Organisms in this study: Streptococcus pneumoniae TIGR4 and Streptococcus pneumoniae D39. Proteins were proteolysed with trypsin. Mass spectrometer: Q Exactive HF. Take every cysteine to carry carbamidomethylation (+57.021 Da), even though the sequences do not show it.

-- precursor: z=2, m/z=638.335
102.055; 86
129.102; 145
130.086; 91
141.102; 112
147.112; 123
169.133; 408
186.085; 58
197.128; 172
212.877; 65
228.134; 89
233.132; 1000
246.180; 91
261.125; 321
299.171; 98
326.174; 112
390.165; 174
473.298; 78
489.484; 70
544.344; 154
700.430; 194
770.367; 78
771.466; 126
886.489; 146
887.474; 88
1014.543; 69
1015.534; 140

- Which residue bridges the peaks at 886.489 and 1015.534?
  Gap 129.045: glutamate (E), residue mass 129.043.

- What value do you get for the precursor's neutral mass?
  Multiplying (m/z − 1.00728) by 2 gives a neutral mass of 1274.655 Da.

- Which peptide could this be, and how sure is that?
  M(+15.99)LEDAGVANLVK [0.99]

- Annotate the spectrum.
  102.055 -> Imm-E, 129.102 -> y1-H2O, 130.086 -> y1-NH3, 147.112 -> y1, 186.085 -> int. AN, 197.128 -> b2-CH4SO, 228.134 -> int. NL, 233.132 -> a2, 246.180 -> y2, 261.125 -> b2, 299.171 -> int. ANL, 390.165 -> b3, 473.298 -> y4, 544.344 -> y5, 700.430 -> y7, 771.466 -> y8, 886.489 -> y9, 1015.534 -> y10

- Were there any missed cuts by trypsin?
  No missed sites.

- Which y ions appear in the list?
  y1, y2, y4, y5, y7, y8, y9 and y10.